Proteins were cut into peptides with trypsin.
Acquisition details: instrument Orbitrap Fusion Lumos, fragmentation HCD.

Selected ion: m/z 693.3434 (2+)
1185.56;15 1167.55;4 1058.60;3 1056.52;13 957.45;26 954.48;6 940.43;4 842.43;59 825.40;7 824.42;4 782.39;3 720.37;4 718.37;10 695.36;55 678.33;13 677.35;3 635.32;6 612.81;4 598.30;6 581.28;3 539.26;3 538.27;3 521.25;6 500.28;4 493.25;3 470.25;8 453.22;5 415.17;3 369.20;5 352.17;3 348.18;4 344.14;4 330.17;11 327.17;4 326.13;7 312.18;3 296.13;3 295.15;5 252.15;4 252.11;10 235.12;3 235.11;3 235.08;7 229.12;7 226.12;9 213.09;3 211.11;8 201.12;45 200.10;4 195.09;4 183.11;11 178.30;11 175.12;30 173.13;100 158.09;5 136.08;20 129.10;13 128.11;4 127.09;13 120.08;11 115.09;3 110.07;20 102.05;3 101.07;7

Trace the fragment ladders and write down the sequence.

A precursor at m/z 693.3434 with charge 2+ means a neutral mass of 1384.672 Da.

Reading the y ions from the C-terminus, with water plus a proton (19.018) as the start:
y1 175.12: +156.10 = R
y2 312.18: +137.06 = H
y3 369.20: +57.02 = G
y4 470.25: +101.05 = T
y5 598.30: +128.05 = Q
y6 695.36: +97.06 = P
y7 842.43: +147.07 = F
y8 957.45: +115.02 = D
y9 1056.52: +99.07 = V
y10 1185.56: +129.04 = E
Delta (MH+ - last y): 200.12 = perhaps L/I + S, or T + V (order unknown)

b ladder, starting at 1.007 for a proton, read from the N-terminus:
b2 201.12: +200.11 = perhaps L/I + S, or T + V (order unknown)
b3 330.17: +129.05 = E

Partial sequence: <200.11>EVDFPQTGHR.

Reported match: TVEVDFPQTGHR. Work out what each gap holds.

200.11: TV, 200.116 by calculation
Whole peptide: calculated 1384.674 Da, measured 1384.672.

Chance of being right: 0.99
Annotated peaks:
ion	m/z
imm. Q	101.07
imm. E	102.05
imm. H	110.07
imm. F	120.08
y(1)-17	158.09
a(2)	173.13
y(1)	175.12
b(2)-18	183.11
GH internal	195.09
b(2)	201.12
VE-18 internal	211.11
PQ internal	226.12
VE internal	229.12
y(2)-17	295.15
TGH internal	296.13
y(2)	312.18
EVD-18 internal	326.13
PQT internal	327.17
b(3)	330.17
EVD internal	344.14
y(6)^2	348.18
y(3)-17	352.17
y(3)	369.20
y(4)-17	453.22
y(4)	470.25
PQTGH internal	521.25
y(5)-17	581.28
y(5)	598.30
y(6)-18	677.35
y(6)-17	678.33
y(6)	695.36
y(7)-18	824.42
y(7)-17	825.40
y(7)	842.43
y(8)-17	940.43
y(8)	957.45
y(9)	1056.52
y(10)-18	1167.55
y(10)	1185.56